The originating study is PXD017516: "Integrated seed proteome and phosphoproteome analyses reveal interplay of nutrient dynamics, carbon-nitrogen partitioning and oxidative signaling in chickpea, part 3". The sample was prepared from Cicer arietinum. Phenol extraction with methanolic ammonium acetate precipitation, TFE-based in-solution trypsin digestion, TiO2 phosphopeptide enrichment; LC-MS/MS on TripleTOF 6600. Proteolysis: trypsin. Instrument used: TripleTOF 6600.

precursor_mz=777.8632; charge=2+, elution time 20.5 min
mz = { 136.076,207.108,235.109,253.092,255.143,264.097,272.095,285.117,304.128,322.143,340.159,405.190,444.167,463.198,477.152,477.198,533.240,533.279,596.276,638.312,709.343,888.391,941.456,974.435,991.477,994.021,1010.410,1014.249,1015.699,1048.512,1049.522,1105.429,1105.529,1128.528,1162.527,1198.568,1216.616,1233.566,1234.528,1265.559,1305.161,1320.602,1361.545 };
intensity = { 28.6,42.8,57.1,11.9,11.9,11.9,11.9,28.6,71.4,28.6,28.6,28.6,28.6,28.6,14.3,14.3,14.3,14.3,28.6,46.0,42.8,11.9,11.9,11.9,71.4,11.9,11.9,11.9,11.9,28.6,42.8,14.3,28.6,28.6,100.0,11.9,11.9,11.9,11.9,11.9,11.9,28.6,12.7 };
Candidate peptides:
  YASAGGGPANASQEFK (0.99)
Mods: none
Elemental formula: C67H99N19O24
Matched intensity: 58%
From protein: isoamylase (LOC101496876, A0A1S2Y9Y4)
Taxon: Cicer arietinum
Peak annotations: 638.312 (y5); 709.343 (y6); 991.477 (y9); 1048.512 (y10); 1105.529 (y11); 1162.527 (y12); 1233.566 (y13); 1320.602 (y14); 235.109 (b2); 322.143 (b3); 533.279 (y4-H2O); 974.435 (y9-NH3); 304.128 (b3-H2O); 207.108 (a2); 340.159 (internal GPAN); 136.076 (immonium Y)